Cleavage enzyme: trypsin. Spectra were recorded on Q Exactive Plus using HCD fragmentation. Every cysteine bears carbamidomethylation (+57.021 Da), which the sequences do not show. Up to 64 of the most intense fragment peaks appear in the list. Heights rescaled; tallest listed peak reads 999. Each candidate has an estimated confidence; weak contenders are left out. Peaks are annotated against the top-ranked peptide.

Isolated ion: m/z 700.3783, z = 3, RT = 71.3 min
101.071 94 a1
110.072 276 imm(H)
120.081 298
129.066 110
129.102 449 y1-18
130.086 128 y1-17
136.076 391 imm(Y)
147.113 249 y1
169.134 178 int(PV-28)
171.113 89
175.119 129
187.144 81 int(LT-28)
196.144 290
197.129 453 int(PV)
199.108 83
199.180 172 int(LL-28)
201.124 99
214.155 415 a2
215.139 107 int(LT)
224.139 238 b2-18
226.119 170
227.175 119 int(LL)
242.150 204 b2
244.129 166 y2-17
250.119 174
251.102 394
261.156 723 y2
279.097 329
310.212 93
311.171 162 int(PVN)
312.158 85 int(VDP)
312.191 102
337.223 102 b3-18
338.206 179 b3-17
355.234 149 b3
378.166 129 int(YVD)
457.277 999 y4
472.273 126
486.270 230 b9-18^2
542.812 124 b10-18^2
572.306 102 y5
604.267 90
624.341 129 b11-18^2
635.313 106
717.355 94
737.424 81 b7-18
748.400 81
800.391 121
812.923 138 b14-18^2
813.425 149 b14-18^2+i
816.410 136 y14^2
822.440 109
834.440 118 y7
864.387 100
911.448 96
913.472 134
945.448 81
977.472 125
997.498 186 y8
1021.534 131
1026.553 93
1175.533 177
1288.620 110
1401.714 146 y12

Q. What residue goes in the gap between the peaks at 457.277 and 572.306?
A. The spacing of 115.029 matches aspartate (D), whose residue mass is 115.027.

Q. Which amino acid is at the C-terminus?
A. Lysine [K].

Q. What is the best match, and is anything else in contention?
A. QLLLTEGPHLYYVDPVNK - confident
Apparently also in the isolation window: TPLLLM[+15.9949]LGQEDR, charge 2, m/z 701.37; its peaks: 175.119 = y1 | 199.108 = b2 | 312.191 = b3 | 604.267 = y5 | 717.355 = y6 | 864.387 = y7 | 977.472 = y8